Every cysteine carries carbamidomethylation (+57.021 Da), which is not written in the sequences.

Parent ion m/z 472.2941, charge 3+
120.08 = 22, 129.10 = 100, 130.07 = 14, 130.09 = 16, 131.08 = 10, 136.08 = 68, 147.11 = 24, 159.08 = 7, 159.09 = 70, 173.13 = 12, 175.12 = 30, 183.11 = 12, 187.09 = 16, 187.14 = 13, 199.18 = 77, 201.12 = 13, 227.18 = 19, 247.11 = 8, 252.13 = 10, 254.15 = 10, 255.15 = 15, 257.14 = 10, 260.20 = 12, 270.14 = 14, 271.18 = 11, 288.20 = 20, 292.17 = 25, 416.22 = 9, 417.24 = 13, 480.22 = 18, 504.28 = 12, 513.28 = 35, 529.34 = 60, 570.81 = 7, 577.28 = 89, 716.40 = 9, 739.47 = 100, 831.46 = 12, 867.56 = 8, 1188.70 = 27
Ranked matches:
1. LLSAYKPLPATIK, probability 99%
PTMs: none; Error: +0.7 ppm; Backbone bonds with an ion: 6 of 12; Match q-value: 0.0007; Protein match: Dolichyl-diphosphooligosaccharide--protein glycosyltransferase subunit 1 (SMACR_05819, A0A8S8ZKJ2); Organism: Sordaria macrospora; Measured neutral mass: 1413.860 Da; Cleavage: one end was not made by the enzyme; Residues the ladder does not order: S3-Y5, P7-L8, P9-T11
Ion assignments:
120.08 = 22 = n/a, 129.10 = 100 = y_1-H2O, 130.07 = 14 = n/a, 130.09 = 16 = y_1-NH3, 131.08 = 10 = n/a, 136.08 = 68 = Y immonium, 147.11 = 24 = y_1, 159.08 = 7 = n/a, 159.09 = 70 = n/a, 173.13 = 12 = n/a, 175.12 = 30 = n/a, 183.11 = 12 = n/a, 187.09 = 16 = n/a, 187.14 = 13 = n/a, 199.18 = 77 = a_2, 201.12 = 13 = n/a, 227.18 = 19 = b_2, 247.11 = 8 = n/a, 252.13 = 10 = internal PAT-H2O, 254.15 = 10 = n/a, 255.15 = 15 = n/a, 257.14 = 10 = n/a, 260.20 = 12 = y_2, 270.14 = 14 = internal PAT, 271.18 = 11 = n/a, 288.20 = 20 = n/a, 292.17 = 25 = n/a, 416.22 = 9 = n/a, 417.24 = 13 = n/a, 480.22 = 18 = n/a, 504.28 = 12 = n/a, 513.28 = 35 = n/a, 529.34 = 60 = y_5, 570.81 = 7 = n/a, 577.28 = 89 = n/a, 716.40 = 9 = n/a, 739.47 = 100 = y_7, 831.46 = 12 = n/a, 867.56 = 8 = y_8, 1188.70 = 27 = y_11

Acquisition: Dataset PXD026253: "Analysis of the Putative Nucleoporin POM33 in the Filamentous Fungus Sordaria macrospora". The sample material stems from Sordaria macrospora. The study asks which proteins interact with the putative nucleoporin POM33 in Sordaria macrospora, and whether it anchors the STRIPAK complex. TagRFP-T pulldowns from a POM33-TagRFP-T complemented deletion strain were compared with a free TagRFP-T control strain, with three biological replicates in two independent experiments, followed by label-free quantification. Conditions of this sample: material: mycelium; medium: biomalt maize medium (BMM), liquid; time: 3 days growth; extract: anti-TagRFP-T pulldown, in-gel tryptic digest. Enzymatic digestion was performed using trypsin. The data come from Q Exactive HF. The peak lists were processed by MaxQuant, which moves fragments of known charge to their 1+ m/z.